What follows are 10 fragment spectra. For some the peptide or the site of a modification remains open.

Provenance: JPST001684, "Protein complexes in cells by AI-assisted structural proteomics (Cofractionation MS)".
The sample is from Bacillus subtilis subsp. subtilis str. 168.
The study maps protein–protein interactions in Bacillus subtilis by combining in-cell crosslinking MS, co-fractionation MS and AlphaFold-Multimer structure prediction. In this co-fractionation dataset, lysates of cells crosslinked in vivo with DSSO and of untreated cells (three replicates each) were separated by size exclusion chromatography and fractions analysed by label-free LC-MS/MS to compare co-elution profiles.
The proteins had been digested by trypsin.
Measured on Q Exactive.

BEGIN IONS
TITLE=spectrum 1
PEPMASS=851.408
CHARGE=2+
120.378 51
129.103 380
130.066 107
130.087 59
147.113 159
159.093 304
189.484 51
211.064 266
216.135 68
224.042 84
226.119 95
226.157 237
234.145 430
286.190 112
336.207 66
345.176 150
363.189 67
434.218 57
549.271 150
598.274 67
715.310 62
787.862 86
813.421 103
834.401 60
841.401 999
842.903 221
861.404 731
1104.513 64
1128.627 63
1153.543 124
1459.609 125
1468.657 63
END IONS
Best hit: KPQEN(+0.98)GSVPTNWESK
Confidence: fairly high, 95%
Assignments: 147.113 y1; 234.145 y2; 363.189 y3; 549.271 y4; 861.404 y7; 1104.513 y10; 226.157 b2; 598.274 b5; 841.401 b8; 1153.543 b11; 1468.657 b13; 129.103 y1-H2O; 130.087 y1-NH3; 216.135 y2-H2O; 345.176 y3-H2O; 1459.609 y13-NH3; 336.207 b3-H2O; 842.903 p-NH3^2; 226.119 internal-PQ; 159.093 immonium W

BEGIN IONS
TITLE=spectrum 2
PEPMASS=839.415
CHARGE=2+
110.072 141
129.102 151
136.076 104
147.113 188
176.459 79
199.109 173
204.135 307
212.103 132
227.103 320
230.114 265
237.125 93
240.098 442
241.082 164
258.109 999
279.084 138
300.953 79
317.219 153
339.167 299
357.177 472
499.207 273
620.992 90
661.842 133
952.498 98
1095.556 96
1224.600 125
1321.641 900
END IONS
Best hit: QEVPEE(+14.02)EYTIELGK
Confidence: medium, 80%
Assignments: 147.113 y1; 204.135 y2; 317.219 y3; 952.498 y8; 1095.556 y9; 1224.600 y10; 1321.641 y11; 258.109 b2; 357.177 b3; 129.102 y1-H2O; 240.098 b2-H2O; 241.082 b2-NH3; 339.167 b3-H2O; 230.114 a2; 199.109 internal-PE-CO; 227.103 internal-PE; 499.207 internal-PEE(+14.02)E; 136.076 immonium Y

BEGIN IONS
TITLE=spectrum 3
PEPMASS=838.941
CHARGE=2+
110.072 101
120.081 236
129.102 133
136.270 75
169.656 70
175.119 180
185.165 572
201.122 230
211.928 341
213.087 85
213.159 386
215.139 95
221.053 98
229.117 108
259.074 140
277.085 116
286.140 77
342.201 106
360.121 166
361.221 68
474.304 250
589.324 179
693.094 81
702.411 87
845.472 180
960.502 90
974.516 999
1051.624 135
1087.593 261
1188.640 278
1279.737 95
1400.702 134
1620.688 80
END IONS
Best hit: VLEM(+15.99)TIEE(+14.02)LDLSVR
Confidence: fairly high, 90%
Assignments: 175.119 y1; 361.221 y3; 474.304 y4; 589.324 y5; 702.411 y6; 845.472 y7; 974.516 y8; 1087.593 y9; 1188.640 y10; 213.159 b2; 342.201 b3; 185.165 a2; 201.122 internal-LS; 215.139 internal-TI; 229.117 internal-LD; 259.074 internal-EM(+15.99)-H2O; 277.085 internal-EM(+15.99)

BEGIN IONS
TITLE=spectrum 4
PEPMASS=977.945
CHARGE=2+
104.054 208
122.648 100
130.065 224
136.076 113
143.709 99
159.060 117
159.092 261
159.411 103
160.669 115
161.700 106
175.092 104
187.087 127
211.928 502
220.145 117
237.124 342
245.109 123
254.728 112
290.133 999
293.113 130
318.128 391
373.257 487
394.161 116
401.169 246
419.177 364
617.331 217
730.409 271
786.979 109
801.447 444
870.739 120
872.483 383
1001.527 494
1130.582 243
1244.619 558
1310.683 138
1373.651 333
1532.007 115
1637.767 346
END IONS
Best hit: MWTYENEEAAIEDALR(+14.02)
Confidence: low, 50%
Runners-up: MWTYENEEAAIE(+14.02)DALR (very low, 25%); MWTYENEEAAIED(+14.02)ALR (very low, 15%)
These differ only in where the modification sits.
Assignments (best match): 373.257 y3; 617.331 y5; 730.409 y6; 801.447 y7; 872.483 y8; 1001.527 y9; 1130.582 y10; 1244.619 y11; 1373.651 y12; 1637.767 y14; 318.128 b2; 419.177 b3; 401.169 b3-H2O; 290.133 a2; 293.113 internal-YE; 394.161 internal-TYE; 104.054 immonium M; 136.076 immonium Y; 159.092 immonium W

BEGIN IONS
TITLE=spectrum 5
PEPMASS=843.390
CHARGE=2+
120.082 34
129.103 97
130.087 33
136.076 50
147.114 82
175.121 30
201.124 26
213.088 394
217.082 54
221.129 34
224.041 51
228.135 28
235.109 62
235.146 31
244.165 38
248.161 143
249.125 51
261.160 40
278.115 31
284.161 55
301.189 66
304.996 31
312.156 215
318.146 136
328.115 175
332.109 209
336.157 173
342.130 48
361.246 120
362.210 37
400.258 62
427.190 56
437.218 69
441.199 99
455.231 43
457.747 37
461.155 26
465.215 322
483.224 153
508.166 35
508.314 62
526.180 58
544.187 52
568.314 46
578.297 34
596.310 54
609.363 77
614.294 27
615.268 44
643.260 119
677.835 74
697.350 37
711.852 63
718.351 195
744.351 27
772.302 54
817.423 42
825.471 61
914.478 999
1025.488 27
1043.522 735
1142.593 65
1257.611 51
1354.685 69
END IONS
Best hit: none found

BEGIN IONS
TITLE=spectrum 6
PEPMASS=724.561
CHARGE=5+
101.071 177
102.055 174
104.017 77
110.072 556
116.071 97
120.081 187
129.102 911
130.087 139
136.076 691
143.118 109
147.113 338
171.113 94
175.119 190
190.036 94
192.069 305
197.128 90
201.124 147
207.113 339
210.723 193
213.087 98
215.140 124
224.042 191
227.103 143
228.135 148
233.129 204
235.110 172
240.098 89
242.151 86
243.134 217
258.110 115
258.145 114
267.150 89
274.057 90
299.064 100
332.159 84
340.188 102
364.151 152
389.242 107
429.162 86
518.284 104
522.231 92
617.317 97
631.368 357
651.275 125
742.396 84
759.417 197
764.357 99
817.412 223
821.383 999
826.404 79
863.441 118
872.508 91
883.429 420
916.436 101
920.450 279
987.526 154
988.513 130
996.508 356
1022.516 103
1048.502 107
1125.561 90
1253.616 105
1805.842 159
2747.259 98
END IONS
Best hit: unknown

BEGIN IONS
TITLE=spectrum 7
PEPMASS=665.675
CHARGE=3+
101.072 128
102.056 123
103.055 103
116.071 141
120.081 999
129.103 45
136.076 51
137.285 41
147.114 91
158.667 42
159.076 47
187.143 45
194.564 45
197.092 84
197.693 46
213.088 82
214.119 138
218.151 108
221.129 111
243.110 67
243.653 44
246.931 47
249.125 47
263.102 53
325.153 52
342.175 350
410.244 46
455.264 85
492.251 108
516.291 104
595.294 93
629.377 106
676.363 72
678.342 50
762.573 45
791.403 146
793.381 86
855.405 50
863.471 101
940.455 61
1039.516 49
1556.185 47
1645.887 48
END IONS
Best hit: VNQIGTLTETFDAIE(+14.02)MAK
Confidence: fairly high, 85%
Assignments: 147.114 y1; 218.151 y2; 492.251 y4; 791.403 y7; 1039.516 y9; 214.119 b2; 342.175 b3; 455.264 b4; 129.103 y1-H2O; 197.092 b2-NH3; 325.153 b3-NH3; 159.076 internal-GT; 221.129 internal-TF-CO; 243.110 internal-NQ; 249.125 internal-TF; 263.102 internal-FD; 101.072 immonium Q; 102.056 immonium E; 120.081 immonium F

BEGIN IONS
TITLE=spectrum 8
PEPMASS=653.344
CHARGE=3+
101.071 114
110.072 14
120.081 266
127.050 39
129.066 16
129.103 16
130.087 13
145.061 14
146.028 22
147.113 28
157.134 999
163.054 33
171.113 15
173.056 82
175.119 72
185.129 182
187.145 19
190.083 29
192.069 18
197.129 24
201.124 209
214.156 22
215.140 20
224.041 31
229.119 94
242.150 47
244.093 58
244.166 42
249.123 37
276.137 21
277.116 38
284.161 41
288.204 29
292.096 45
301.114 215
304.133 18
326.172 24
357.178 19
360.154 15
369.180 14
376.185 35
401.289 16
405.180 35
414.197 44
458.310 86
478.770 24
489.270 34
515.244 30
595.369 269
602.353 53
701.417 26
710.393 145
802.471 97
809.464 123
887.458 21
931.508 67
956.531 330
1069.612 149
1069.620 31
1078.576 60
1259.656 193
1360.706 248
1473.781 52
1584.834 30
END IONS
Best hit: unassigned

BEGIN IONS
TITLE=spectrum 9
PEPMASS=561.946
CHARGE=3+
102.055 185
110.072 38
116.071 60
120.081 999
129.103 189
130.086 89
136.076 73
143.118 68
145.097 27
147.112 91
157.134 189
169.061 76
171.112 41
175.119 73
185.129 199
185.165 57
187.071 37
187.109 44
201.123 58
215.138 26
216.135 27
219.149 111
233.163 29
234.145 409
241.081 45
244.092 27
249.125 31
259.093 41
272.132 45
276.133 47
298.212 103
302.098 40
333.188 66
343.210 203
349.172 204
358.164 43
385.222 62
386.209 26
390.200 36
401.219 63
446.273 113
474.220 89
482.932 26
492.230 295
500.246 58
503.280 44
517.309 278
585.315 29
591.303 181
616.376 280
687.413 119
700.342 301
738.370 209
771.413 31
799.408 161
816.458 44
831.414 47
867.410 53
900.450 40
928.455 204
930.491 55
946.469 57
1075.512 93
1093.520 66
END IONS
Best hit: EGFIRDVEFVE(+14.02)DSK
Confidence: fairly high, 90%
Assignments: 147.112 y1; 234.145 y2; 349.172 y3; 492.230 y4; 591.303 y5; 738.370 y6; 867.410 y7; 187.071 b2; 946.469 b8; 1093.520 b9; 129.103 y1-H2O; 130.086 y1-NH3; 216.135 y2-H2O; 474.220 y4-H2O; 169.061 b2-H2O; 585.315 b5-H2O; 700.342 b6-H2O; 799.408 b7-H2O; 928.455 b8-H2O; 1075.512 b9-H2O; 102.055 a1; 241.081 internal-E(+14.02)D-H2O; 259.093 internal-E(+14.02)D; 385.222 internal-IRD; 390.200 internal-FVE(+14.02); 500.246 internal-RDVE; 120.081 immonium F

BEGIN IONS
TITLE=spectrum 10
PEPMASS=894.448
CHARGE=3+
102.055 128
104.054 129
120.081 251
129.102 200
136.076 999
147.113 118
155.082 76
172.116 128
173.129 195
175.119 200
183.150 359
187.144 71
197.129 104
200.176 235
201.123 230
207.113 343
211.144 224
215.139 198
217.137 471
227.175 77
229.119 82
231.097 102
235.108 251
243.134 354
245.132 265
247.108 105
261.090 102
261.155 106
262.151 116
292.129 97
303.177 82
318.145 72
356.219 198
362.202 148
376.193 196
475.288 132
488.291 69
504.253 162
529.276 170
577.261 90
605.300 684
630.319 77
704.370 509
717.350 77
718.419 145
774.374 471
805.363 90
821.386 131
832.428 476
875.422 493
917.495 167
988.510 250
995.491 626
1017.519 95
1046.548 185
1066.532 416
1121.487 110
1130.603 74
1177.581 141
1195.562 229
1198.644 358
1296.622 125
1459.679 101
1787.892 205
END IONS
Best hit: MLYDNALLLTAYTEAYQVTQNSR as its M+3 isotope
Confidence: high, 99%
Assignments: 175.119 y1; 262.151 y2; 376.193 y3; 504.253 y4; 605.300 y5; 704.370 y6; 832.428 y7; 995.491 y8; 1066.532 y9; 1195.562 y10; 1296.622 y11; 1459.679 y12; 245.132 b2; 821.386 b7; 217.137 a2; 173.129 internal-VT-CO; 187.144 internal-LT-CO; 197.129 internal-LT-H2O; 201.123 internal-VT; 207.113 internal-AY-CO; 215.139 internal-LT; 227.175 internal-LL; 231.097 internal-TE; 235.108 internal-AY; 292.129 internal-YQ; 102.055 immonium E; 104.054 immonium M; 136.076 immonium Y